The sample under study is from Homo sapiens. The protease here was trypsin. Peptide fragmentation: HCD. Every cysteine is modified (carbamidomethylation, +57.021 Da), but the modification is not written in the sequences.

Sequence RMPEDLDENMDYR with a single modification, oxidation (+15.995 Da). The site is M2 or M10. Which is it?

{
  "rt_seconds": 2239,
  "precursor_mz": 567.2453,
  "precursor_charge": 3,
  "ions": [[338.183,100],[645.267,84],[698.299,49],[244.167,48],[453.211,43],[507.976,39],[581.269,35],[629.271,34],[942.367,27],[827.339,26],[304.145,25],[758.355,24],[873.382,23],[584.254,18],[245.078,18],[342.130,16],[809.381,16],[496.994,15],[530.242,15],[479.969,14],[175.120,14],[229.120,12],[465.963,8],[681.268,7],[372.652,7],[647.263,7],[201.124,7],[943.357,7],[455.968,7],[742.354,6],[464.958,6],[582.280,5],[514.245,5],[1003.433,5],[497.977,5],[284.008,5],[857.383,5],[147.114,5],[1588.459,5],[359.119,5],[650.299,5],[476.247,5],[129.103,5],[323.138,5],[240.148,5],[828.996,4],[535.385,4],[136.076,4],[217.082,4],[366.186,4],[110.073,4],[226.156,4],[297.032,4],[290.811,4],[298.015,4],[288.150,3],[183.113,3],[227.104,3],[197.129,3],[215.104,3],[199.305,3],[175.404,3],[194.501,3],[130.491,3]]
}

The modification is located at M2, i.e. RM[Oxidation]PEDLDENMDYR. Checked against b5 at 645.267, y5 at 698.299 and y7 at 942.367: M2 fits, no fit for M10.

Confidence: 0.99
Assignments: 136.076 is Imm-Y; 175.120 is y1; 201.124 is int. DL-28; 217.082 is int. ED-28; 227.104 is int. PE; 229.120 is int. DL; 240.148 is b2-64; 245.078 is int. ED; 304.145 is b2; 323.138 is b5^2; 338.183 is y2; 342.130 is int. PED; 359.119 is int. DEN; 453.211 is y3; 530.242 is b4; 581.269 is b5-64; 584.254 is y4; 645.267 is b5; 681.268 is y5-17; 698.299 is y5; 758.355 is b6; 809.381 is b7-64; 827.339 is y6; 873.382 is b7; 942.367 is y7